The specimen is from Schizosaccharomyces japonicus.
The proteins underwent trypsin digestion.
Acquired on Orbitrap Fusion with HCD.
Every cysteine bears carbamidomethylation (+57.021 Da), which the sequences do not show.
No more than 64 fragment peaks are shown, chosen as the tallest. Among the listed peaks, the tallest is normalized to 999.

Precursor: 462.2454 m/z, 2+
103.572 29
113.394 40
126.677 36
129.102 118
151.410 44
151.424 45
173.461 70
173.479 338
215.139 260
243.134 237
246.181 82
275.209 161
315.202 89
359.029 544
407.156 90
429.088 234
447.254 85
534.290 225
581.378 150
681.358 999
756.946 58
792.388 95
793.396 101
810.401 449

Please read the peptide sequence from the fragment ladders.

Precursor: m/z 462.2454; charge: 2+; neutral mass: 922.476 Da.

y ions in order from the C-terminus, measured from water plus a proton (19.018):
y2 275.209: +256.191 = maybe K + K
y4 447.254: +172.045 = a gap that fits D + G (order open)
y5 534.290: +87.036 = S
y6 681.358: +147.068 = F
y7 810.401: +129.043 = E
Remainder from the last y ion to MH+: 113.08 = L/I

Sequence with mass gaps: LEFS[gap 172.045][gap 256.191]. Each L may be isoleucine.

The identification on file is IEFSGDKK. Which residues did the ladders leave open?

172.045: GD, 172.048 by calculation
256.191: KK, 256.190 by calculation
Calculated mass 922.476 Da; observed 922.476 Da.

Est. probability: 99%
Matched peaks:
681.358: y6
810.401: y7
215.139: a2
243.134: b2
534.290: y5
275.209: y2
129.102: y1-18
792.388: y7-18
407.156: internal FSGD
447.254: y4